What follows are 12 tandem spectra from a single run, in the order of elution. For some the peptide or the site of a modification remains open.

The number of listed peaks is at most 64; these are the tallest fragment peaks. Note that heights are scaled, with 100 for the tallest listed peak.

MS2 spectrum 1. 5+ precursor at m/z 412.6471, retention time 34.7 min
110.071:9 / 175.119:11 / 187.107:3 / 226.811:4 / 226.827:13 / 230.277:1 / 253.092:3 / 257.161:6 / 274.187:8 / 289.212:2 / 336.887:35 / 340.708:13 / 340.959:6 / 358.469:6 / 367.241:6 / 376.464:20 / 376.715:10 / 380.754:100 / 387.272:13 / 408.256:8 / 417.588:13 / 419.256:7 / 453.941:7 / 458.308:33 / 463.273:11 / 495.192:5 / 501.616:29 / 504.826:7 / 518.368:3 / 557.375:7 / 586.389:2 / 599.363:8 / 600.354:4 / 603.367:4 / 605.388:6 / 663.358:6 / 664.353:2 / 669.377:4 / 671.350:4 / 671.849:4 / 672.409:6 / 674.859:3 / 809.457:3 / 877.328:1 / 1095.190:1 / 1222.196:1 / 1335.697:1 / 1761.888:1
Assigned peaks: 336.887 is b(3)(3+), 458.308 is y(4), 501.616 is b(7)(3+), 417.588 is b(5)(3+), 387.272 is y(3), 463.273 is b(6)(3+), 175.119 is y(1), 110.071 is imm. H, 274.187 is y(2), 504.826 is b(3)(2+), 557.375 is y(5), 672.409 is y(6), 257.161 is y(2)-NH3, 495.192 is int. N[+0.9840]NQH, 809.457 is y(7), 253.092 is int. HD
Sequences that fit: {"[+304.2071]-RK[+304.2071]N[+0.9840]NQHDVAIVR": "85%", "[+304.2071]-RK[+304.2071]NN[+0.9840]QHDVAIVR": "5%"}
Too few site-determining ions to place the modification firmly.
PTMs: a TMTpro tag on the N-terminus, a TMTpro tag on K2 and deamidation on N3
Mass error: +2.3 ppm
Cleavages seen: 8 of 11
Precursor neutral mass: 2058.199 Da

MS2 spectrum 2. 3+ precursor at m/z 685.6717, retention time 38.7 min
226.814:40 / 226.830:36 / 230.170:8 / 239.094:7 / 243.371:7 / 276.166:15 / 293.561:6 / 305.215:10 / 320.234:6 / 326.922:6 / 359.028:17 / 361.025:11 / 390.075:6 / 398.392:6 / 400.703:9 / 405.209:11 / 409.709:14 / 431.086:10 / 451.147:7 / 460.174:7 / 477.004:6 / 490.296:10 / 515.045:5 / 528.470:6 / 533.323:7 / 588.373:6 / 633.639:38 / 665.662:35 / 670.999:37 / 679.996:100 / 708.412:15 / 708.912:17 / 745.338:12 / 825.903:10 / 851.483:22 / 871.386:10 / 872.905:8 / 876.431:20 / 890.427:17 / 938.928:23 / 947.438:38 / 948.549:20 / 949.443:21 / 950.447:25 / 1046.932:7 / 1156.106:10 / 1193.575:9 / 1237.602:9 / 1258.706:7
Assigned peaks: 679.996 is precursor-NH3(3+), 890.427 is b(12)(2+), 276.166 is y(2), 409.709 is y(6)(2+), 405.209 is y(3), 825.903 is b(11)(2+), 305.215 is cleaved tag, 490.296 is b(2), 400.703 is y(6)-H2O(2+), 1237.602 is b(8)
Sequences that fit: {"[+304.2071]-ANPEQLEEQREETR plus a sodium ion in place of a proton (+21.982 Da), site not determined": "35%"}
Precursor neutral mass: 2053.993 Da

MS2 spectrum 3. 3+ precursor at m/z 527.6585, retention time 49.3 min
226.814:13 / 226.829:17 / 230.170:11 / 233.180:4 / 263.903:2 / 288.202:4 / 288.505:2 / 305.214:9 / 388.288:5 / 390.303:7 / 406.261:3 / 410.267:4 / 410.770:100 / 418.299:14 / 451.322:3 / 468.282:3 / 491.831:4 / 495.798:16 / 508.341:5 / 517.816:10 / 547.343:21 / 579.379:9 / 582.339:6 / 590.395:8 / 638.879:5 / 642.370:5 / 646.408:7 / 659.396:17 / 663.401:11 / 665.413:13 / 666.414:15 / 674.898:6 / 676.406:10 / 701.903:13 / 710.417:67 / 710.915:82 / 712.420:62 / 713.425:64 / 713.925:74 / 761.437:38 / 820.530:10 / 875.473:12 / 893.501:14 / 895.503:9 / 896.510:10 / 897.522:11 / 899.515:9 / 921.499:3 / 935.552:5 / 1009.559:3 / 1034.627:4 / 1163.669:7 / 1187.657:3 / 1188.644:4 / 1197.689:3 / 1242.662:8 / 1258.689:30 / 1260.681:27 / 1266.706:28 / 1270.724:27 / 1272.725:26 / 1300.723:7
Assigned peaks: 547.343 is b(2), 418.299 is b(1), 517.816 is y(6)(2+), 579.379 is y(2), 305.214 is cleaved tag, 646.408 is b(3), 1163.669 is y(7), 390.303 is a(1), 582.339 is y(7)(2+), 935.552 is y(5), 1034.627 is y(6), 468.282 is y(5)(2+), 451.322 is y(1)
Sequences that fit: {"[+304.2071]-LEVQ[+0.9840]RAQK[+304.2071]": "55%"}
Precursor neutral mass: 1579.954 Da

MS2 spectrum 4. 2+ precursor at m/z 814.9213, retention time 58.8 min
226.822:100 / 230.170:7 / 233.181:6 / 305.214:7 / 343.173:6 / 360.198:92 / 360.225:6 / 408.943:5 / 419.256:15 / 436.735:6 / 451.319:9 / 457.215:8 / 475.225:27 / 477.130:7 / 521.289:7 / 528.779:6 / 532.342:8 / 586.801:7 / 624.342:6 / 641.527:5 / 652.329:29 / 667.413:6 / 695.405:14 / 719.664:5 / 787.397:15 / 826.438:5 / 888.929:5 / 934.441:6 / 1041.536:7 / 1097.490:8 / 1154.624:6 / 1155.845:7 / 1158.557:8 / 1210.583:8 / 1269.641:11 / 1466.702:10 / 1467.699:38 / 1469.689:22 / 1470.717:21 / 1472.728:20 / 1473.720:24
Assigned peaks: 360.198 is y(3), 475.225 is y(4), 419.256 is b(1), 695.405 is b(3), 1269.641 is b(8), 1210.583 is y(10), 457.215 is y(4)-H2O, 532.342 is b(2), 1097.490 is y(9), 305.214 is cleaved tag, 1041.536 is b(6), 343.173 is y(3)-NH3, 667.413 is a(3), 934.441 is y(8), 1154.624 is b(7), 826.438 is b(4)
Sequences that fit: {"[+304.2071]-NLYMTNIN[+0.9840]ANR": "99%"}
PTMs: a TMTpro tag on the N-terminus and deamidation on N8
Mass error: -2.0 ppm
Cleavages seen: 7 of 10
Precursor neutral mass: 1627.828 Da

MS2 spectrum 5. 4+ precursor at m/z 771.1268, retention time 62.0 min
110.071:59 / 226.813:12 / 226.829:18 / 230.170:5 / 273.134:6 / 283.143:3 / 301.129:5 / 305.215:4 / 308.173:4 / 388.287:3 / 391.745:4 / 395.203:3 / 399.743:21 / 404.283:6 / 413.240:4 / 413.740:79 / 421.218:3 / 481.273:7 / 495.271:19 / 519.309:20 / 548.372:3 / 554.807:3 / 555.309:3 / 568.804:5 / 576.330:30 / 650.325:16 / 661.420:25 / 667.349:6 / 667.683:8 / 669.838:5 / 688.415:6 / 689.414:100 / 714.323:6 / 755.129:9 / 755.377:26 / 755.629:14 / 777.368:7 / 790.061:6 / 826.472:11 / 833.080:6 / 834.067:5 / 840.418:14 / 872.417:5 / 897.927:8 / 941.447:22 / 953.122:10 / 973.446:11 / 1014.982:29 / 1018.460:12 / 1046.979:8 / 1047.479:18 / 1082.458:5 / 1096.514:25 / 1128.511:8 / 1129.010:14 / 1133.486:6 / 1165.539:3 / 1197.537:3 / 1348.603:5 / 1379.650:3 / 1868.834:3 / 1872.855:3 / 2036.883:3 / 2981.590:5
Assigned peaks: 689.414 is b(4), 413.740 is b(5)(2+), 110.071 is imm. H, 576.330 is b(3), 1014.982 is y(15)-CH4SO(2+), 755.377 is precursor-CH4SO(4+) M+1, 661.420 is a(4), 1096.514 is y(16)-CH4SO(2+), 941.447 is y(14)-CH4SO(2+), 519.309 is b(2), 495.271 is b(6)(2+), 1047.479 is y(15)(2+) M+1, 650.325 is y(5)-CH4SO, 840.418 is y(12)-CH4SO(2+), 1129.010 is y(16)(2+) M+1, 755.629 is precursor-CH4SO(4+) M+2, 1018.460 is y(9)-CH4SO, 973.446 is y(14)(2+), 826.472 is b(5), 755.129 is precursor-CH4SO(4+), 667.683 is b(12)(3+) M+1, 1128.511 is y(16)(2+), 1046.979 is y(15)(2+), 1133.486 is y(10)-CH4SO, 404.283 is b(1), 714.323 is y(5), 273.134 is int. HY-CO, 790.061 is b(16)(3+), 667.349 is b(12)(3+), 669.838 is b(9)(2+), 568.804 is b(7)(2+), 1082.458 is y(9), 301.129 is int. HY, 872.417 is y(12)(2+), 305.215 is cleaved tag, 308.173 is int. GLH, 421.218 is y(3)-CH4SO
Sequences that fit: {"[+304.2071]-VDGLHYFSDNK[+304.2071]DVD[-18.0106]GDQTYM[+15.9949]R": "40%", "[+304.2071]-VDGLHYFSDNK[+304.2071]DVDGD[-18.0106]QTYM[+15.9949]R": "40%"}
Too few site-determining ions to place the modification firmly.
Precursor neutral mass: 3080.478 Da

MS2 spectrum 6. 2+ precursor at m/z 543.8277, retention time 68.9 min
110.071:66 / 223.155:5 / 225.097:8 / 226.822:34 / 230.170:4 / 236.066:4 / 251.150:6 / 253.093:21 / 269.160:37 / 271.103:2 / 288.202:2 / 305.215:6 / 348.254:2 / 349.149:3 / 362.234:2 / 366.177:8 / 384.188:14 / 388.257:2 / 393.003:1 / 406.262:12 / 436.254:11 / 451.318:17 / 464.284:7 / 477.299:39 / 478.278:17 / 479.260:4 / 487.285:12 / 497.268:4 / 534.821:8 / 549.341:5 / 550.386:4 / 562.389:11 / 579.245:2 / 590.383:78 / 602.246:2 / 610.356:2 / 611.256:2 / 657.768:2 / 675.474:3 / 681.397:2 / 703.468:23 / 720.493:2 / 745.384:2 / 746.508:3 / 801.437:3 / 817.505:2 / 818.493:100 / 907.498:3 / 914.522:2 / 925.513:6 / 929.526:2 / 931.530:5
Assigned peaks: 818.493 is b(5), 590.383 is b(3), 110.071 is imm. H, 477.299 is b(2), 269.160 is y(2), 703.468 is b(4), 253.093 is int. DH, 478.278 is b(6)(2+), 384.188 is y(3), 406.262 is b(1), 562.389 is a(3), 366.177 is y(3)-H2O, 534.821 is precursor-H2O(2+), 225.097 is int. DH-CO, 251.150 is y(2)-H2O, 305.215 is cleaved tag, 497.268 is y(4), 479.260 is y(4)-H2O, 675.474 is a(4), 681.397 is y(6), 610.356 is y(5)
Sequences that fit: {"[+304.2071]-TALIDHL": "99%"}
PTMs: a TMTpro tag on the N-terminus
Mass error: +0.3 ppm
Cleavages seen: 6 of 6
Precursor neutral mass: 1085.641 Da

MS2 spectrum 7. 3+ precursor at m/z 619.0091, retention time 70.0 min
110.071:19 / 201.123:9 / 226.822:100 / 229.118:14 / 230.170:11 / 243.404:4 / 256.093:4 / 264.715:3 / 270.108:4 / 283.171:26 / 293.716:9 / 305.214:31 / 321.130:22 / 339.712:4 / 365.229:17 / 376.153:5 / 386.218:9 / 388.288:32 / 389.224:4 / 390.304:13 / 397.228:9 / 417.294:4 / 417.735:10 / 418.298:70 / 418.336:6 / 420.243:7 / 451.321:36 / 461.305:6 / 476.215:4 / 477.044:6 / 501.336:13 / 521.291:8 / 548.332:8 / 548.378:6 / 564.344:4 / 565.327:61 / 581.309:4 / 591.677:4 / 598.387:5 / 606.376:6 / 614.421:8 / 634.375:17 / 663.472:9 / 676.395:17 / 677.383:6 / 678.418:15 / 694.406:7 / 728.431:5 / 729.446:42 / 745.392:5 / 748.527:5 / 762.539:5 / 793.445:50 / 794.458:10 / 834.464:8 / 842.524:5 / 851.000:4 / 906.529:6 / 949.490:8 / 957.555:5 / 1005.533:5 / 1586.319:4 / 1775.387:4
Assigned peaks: 418.298 is b(1), 793.445 is b(4), 729.446 is b(4)-CH4SO, 451.321 is y(1), 305.214 is cleaved tag, 676.395 is y(3)-H2O, 678.418 is b(3), 501.336 is b(2)-CH4SO, 390.304 is a(1), 417.735 is y(5)(2+), 949.490 is y(6), 834.464 is y(5), 614.421 is b(3)-CH4SO, 548.332 is y(2)-NH3, 694.406 is y(3), 906.529 is b(5), 677.383 is y(3)-NH3, 957.555 is b(6)-CH4SO, 376.153 is int. M[+15.9949]ID, 270.108 is int. GT[-18.0106]E, 256.093 is int. DGT[-18.0106], 389.224 is y(4)(2+)
Sequences that fit: {"[+304.2071]-IM[+15.9949]IDLDGT[-18.0106]ENK[+304.2071]": "85%"}
PTMs: a TMTpro tag on the N-terminus, oxidation on M2, dehydration on T8 and a TMTpro tag on K11
Mass error: +0.0 ppm
Cleavages seen: 8 of 10
Precursor neutral mass: 1854.005 Da

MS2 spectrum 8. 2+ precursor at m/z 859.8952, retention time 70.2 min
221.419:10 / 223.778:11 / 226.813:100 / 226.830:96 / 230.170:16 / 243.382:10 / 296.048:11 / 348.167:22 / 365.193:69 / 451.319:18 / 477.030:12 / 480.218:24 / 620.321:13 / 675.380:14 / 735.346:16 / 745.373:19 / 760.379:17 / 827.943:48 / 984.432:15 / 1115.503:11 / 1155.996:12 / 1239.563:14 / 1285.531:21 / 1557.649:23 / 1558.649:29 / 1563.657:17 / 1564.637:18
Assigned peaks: 365.193 is y(2), 480.218 is y(3), 348.167 is y(2)-NH3, 1285.531 is y(10), 735.346 is b(4), 984.432 is y(7), 1239.563 is b(8), 620.321 is b(3)
Sequences that fit: {"[+304.2071]-EGEDEFLDDW[+3.9949]R": "90%"}
PTMs: a TMTpro tag on the N-terminus and oxidation to kynurenine on W10
Mass error: +0.1 ppm
Cleavages seen: 5 of 10
Precursor neutral mass: 1717.776 Da

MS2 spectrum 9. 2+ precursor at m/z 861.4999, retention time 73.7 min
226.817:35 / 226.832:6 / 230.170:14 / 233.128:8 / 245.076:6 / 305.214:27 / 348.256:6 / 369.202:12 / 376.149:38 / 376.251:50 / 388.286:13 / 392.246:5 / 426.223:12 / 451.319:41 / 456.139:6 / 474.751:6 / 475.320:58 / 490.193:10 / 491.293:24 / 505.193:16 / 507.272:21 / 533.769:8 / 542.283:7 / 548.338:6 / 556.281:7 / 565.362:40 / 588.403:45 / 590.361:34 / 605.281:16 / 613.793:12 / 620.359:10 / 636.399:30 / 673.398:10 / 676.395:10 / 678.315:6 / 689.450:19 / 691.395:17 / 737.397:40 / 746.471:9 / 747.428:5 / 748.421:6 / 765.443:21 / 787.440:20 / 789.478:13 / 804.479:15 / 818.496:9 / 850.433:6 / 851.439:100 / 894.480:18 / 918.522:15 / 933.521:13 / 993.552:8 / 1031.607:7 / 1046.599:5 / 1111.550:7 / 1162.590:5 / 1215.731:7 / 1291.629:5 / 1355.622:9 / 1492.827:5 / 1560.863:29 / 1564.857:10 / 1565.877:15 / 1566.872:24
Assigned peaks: 451.319 is y(1), 305.214 is cleaved tag, 507.272 is b(2), 691.395 is b(4), 804.479 is b(5), 918.522 is y(6), 789.478 is y(5), 933.521 is b(6), 620.359 is b(3), 676.395 is y(4), 1031.607 is y(7), 1215.731 is y(9), 1046.599 is b(7), 392.246 is b(1)
Sequences that fit: {"[+304.2071]-SDLALELD[-18.0106]GAK[+304.2071]": "85%"}
PTMs: a TMTpro tag on the N-terminus, dehydration on D8 and a TMTpro tag on K11
Mass error: -0.2 ppm
Cleavages seen: 8 of 10
Precursor neutral mass: 1720.985 Da

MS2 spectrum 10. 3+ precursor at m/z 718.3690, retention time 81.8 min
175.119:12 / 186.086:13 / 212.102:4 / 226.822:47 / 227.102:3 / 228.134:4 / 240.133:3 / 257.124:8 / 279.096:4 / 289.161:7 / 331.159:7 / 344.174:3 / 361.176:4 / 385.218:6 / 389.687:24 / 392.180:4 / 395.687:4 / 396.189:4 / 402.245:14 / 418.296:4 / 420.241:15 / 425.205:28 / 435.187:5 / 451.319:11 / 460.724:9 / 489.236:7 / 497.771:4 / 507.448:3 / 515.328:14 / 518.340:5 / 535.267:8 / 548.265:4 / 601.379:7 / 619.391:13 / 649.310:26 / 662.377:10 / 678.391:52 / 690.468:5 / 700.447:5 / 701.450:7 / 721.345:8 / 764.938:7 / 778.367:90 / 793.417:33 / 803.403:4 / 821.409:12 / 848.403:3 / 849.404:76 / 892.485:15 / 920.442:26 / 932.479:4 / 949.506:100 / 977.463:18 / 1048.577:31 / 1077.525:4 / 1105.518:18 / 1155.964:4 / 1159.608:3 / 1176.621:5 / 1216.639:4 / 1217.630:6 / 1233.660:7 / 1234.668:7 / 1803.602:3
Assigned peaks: 949.506 is y(8), 778.367 is b(4), 849.404 is b(5), 678.391 is y(5), 793.417 is y(6), 1048.577 is y(9), 920.442 is b(6), 977.463 is b(7), 1105.518 is b(8), 892.485 is y(7), 420.241 is b(1), 515.328 is y(4), 402.245 is y(3), 186.086 is int. GQ, 821.409 is a(5), 175.119 is y(1), 535.267 is b(2), 257.124 is int. AGQ, 721.345 is b(3), 289.161 is y(2), 1234.668 is y(11) M+1, 1233.660 is y(11), 385.218 is y(3)-NH3, 435.187 is int. GVDY, 228.134 is int. QV, 932.479 is y(8)-NH3, 1216.639 is y(11)-NH3, 1077.525 is a(8), 392.180 is int. DYL, 279.096 is int. DY, 1159.608 is y(10)-NH3
Sequences that fit: {"[+304.2071]-DS[+27.9949]WGAAGQVGVDYLINR": "90%"}
PTMs: a TMTpro tag on the N-terminus and formylation on S2
Mass error: -1.0 ppm
Cleavages seen: 16 of 16
Precursor neutral mass: 2152.085 Da

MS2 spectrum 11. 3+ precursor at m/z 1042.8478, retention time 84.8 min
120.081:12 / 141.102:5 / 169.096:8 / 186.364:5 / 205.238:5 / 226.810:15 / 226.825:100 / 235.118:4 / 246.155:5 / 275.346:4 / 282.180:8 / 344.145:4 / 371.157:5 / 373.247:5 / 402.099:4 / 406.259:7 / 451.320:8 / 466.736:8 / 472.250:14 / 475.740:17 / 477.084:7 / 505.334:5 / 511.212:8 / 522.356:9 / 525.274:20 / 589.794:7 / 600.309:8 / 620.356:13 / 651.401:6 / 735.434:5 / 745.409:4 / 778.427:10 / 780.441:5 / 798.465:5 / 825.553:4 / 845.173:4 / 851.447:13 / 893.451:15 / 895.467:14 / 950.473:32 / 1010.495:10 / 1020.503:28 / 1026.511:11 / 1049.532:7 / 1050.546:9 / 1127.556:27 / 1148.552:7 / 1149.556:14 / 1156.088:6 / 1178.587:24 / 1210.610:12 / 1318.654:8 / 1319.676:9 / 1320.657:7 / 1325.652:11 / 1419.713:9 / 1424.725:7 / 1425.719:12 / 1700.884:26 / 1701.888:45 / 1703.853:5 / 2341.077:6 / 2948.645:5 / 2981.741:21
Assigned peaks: 1127.556 is b(7), 895.467 is b(5), 1210.610 is y(8), 120.081 is imm. F, 1026.511 is b(6), 1010.495 is y(6), 522.356 is y(2), 451.320 is y(1), 651.401 is y(3), 780.441 is y(4), 735.434 is b(4), 505.334 is y(2)-NH3
Sequences that fit: {"[+304.2071]-LVMSC[+57.0215]MTPASDGTFISIDDEEAK[+304.2071] picked at isotope +1": "90%"}
PTMs: a TMTpro tag on the N-terminus, carbamidomethylation on C5 and a TMTpro tag on K23
Cleavages seen: 10 of 22
Precursor neutral mass: 3125.522 Da (M+1 peak)

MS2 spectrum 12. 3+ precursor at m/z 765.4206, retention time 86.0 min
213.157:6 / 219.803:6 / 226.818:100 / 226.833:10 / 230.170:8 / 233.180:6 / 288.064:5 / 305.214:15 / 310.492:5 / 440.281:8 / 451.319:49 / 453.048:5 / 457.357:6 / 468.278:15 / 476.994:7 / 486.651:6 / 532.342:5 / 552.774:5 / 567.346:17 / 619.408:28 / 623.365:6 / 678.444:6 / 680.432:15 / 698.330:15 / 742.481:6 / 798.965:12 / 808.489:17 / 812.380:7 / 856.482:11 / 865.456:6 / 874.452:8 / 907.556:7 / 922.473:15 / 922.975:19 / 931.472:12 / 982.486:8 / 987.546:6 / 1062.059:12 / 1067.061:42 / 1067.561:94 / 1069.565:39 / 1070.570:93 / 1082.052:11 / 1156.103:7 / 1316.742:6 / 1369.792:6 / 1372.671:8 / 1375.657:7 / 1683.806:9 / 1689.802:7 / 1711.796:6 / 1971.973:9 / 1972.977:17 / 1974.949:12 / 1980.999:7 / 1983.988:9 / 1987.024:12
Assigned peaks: 451.319 is y(1), 698.330 is b(3), 305.214 is cleaved tag, 468.278 is b(1), 798.965 is y(13)(2+), 856.482 is y(14)(2+), 440.281 is a(1), 874.452 is y(6), 982.486 is b(6), 812.380 is b(4), 987.546 is y(7), 1369.792 is y(11)
Sequences that fit: {"[+304.2071]-YDDNIGVIILTGAGDK[+304.2071] plus a sodium ion in place of a proton (+21.982 Da), site not determined": "90%"}
Precursor neutral mass: 2293.240 Da

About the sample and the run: The digest was prepared with trypsin. Spectra were acquired on Orbitrap Fusion Lumos.